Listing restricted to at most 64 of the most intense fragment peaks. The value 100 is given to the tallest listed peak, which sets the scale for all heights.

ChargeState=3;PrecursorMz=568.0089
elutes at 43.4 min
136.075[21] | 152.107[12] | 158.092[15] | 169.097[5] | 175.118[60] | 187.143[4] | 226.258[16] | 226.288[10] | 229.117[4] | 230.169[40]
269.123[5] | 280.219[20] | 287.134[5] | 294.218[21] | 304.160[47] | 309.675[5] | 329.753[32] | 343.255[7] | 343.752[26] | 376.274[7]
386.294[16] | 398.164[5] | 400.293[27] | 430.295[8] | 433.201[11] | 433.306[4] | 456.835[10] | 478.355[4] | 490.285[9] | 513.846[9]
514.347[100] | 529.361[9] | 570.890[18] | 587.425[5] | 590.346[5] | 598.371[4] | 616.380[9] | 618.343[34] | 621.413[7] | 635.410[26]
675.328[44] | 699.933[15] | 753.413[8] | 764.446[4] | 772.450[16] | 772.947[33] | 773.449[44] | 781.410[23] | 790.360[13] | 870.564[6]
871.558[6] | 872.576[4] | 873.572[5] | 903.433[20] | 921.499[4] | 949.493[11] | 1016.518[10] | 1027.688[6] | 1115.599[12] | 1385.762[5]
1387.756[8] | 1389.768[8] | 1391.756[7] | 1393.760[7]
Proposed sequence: (tmt)-K(tmt)VILDLEEER - 0.99
PTMs: a TMT 6/10/11-plex tag on the N-terminus and a TMT 6/10/11-plex tag on K1
Elemental formula: C70[13C]8H134N16[15N]2O23
Error: -1.7 ppm
Backbone bonds with an ion: 9 of 9
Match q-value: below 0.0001
Protein match: CTTNBP2 N-terminal-like protein (CTTNBP2NL, Q9P2B4)
Protein's organism: Homo sapiens
Observed mass: 1701.005 Da
Matched peaks:
136.075[21] none | 152.107[12] none | 158.092[15] y1-17 | 169.097[5] none | 175.118[60] y1 | 187.143[4] none | 226.258[16] none | 226.288[10] none | 229.117[4] LD internal | 230.169[40] whole tag
269.123[5] none | 280.219[20] none | 287.134[5] y2-17 | 294.218[21] b1^2+ | 304.160[47] y2 | 309.675[5] none | 329.753[32] none | 343.255[7] none | 343.752[26] b2^2+ | 376.274[7] none
386.294[16] none | 398.164[5] none | 400.293[27] b3^2+ | 430.295[8] none | 433.201[11] y3 | 433.306[4] none | 456.835[10] b4^2+ | 478.355[4] none | 490.285[9] none | 513.846[9] none
514.347[100] b5^2+ | 529.361[9] none | 570.890[18] b6^2+ | 587.425[5] b1 | 590.346[5] none | 598.371[4] none | 616.380[9] none | 618.343[34] none | 621.413[7] none | 635.410[26] b7^2+
675.328[44] y5 | 699.933[15] b8^2+ | 753.413[8] none | 764.446[4] b9^2+ | 772.450[16] none | 772.947[33] none | 773.449[44] none | 781.410[23] none | 790.360[13] y6 | 870.564[6] none
871.558[6] none | 872.576[4] none | 873.572[5] none | 903.433[20] y7 | 921.499[4] none | 949.493[11] none | 1016.518[10] y8 | 1027.688[6] b5 | 1115.599[12] y9 | 1385.762[5] none
1387.756[8] none | 1389.768[8] none | 1391.756[7] none | 1393.760[7] none

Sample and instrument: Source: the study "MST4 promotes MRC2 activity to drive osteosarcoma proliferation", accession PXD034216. Material from Homo sapiens was analysed. Sample details: strain: SaOS-2; material: osteosarcoma cells; tmt mix: MST4 overexpression and empty vector control, three replicates each. Protease: trypsin. The instrument was Orbitrap Fusion, and the fragmentation method was HCD.